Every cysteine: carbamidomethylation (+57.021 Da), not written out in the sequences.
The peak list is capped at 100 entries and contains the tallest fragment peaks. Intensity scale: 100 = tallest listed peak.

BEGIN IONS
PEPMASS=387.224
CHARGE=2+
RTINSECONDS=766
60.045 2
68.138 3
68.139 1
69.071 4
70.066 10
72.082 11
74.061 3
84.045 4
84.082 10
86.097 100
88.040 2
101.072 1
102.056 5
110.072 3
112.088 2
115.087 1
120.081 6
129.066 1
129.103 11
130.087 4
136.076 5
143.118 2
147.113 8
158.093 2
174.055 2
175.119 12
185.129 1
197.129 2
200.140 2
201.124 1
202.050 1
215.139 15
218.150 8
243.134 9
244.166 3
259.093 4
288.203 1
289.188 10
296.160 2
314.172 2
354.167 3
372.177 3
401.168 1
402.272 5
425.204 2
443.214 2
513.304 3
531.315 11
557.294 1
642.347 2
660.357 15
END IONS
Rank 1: no confident match
Observed mass: 772.433 Da

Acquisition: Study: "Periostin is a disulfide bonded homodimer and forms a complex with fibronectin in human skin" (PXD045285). Species of origin: Homo sapiens. The sample: material: skin; fraction: lower gel band. Proteolysis: trypsin. Mass spectrometer: Orbitrap Eclipse. Fragmentation method: HCD.